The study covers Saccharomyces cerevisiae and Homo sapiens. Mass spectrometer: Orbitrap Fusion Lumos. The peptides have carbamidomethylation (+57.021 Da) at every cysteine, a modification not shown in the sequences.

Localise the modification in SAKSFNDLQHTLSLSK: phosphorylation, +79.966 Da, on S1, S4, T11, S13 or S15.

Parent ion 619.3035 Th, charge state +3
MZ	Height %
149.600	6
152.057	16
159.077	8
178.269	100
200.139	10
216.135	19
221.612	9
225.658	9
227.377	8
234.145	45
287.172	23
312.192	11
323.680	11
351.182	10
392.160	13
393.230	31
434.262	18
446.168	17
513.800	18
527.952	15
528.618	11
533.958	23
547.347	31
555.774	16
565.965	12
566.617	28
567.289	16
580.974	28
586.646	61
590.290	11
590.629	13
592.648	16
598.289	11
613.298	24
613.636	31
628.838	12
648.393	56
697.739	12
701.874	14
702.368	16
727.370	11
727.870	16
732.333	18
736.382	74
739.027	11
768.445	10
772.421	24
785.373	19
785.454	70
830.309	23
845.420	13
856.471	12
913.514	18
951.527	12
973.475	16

Ion(s) b2 at 159.077, b3 at 287.172 and y13(2+) at 785.373: match for S4, no match for S1. y7(2+) at 393.230, y6 at 648.393 and y7 at 785.454 will fit S4 but will not fit T11. S4, not S13, is consistent with y5 at 547.347, y6 at 648.393 and y7 at 785.454. The modified residue is S4: SAKS(ph)FNDLQHTLSLSK.

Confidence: confident, 98%
Peak labels:
y13-H3PO4(2+)	736.382
y7	785.454
precursor-H3PO4(3+)	586.646
y6	648.393
y2	234.145
y5	547.347
y7(2+)	393.230
precursor-H2O(3+) M+1	613.636
y14(3+)	566.617
precursor-H2O(3+)	613.298
b7	830.309
b3	287.172
y13(2+)	785.373
y2-H2O	216.135
y8	913.514
y9(2+)	513.800
b7-H3PO4	732.333
y4	434.262
b9-H3PO4	973.475
y12(2+) M+1	702.368
b10-H3PO4(2+)	555.774
y12(2+)	701.874
b8-H3PO4	845.420
y15(3+) M+1	590.629
y15(3+)	590.290
AK internal	200.139
b2	159.077